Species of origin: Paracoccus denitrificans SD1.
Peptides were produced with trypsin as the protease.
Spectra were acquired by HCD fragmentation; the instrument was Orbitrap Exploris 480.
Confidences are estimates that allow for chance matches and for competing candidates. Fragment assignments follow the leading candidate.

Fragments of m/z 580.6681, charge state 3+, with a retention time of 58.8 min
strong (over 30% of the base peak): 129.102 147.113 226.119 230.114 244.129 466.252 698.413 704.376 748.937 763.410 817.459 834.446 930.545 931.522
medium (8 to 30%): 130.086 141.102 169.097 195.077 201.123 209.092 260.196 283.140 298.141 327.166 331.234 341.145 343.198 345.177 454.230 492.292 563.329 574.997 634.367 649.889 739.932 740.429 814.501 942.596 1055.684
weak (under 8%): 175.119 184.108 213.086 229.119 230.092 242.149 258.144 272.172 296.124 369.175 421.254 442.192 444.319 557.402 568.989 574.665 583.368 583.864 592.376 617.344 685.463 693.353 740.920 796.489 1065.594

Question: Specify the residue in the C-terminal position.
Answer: Lysine, written K.

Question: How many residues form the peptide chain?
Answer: A total of 15 residues.

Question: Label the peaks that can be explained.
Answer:
m/z 147.11: y1
m/z 260.20: y2
m/z 331.23: y3
m/z 444.32: y4
m/z 557.40: y5
m/z 685.46: y6
m/z 814.50: y7
m/z 942.60: y8
m/z 1055.68: y9
m/z 592.38: y10 2+
m/z 649.89: y11 2+
m/z 698.41: y12 2+
m/z 748.94: y13 2+
m/z 244.13: b2
m/z 345.18: b3
m/z 129.10: y1-H2O
m/z 130.09: y1-NH3
m/z 796.49: y7-H2O
m/z 583.37: y10-H2O 2+
m/z 583.86: y10-NH3 2+
m/z 739.93: y13-H2O 2+
m/z 740.43: y13-NH3 2+
m/z 226.12: b2-H2O
m/z 327.17: b3-H2O
m/z 574.67: precursor-H2O 3+
m/z 575.00: precursor-NH3 3+
m/z 341.15: int(PDQ)
m/z 442.19: int(TPDQ)
m/z 454.23: int(PDQL)

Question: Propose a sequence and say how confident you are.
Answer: DKTPDQLKEQLLALK - confident, 99%

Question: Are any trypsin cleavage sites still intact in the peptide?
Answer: The peptide has 2, after K2 and K8.

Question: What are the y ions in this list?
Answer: y1, y2, y3, y4, y5, y6, y7, y8, y9, y10, y11, y12 and y13.

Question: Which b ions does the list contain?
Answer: b2 and b3.

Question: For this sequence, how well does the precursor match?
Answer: Theory gives m/z 580.6682; the error is then -0.2 ppm.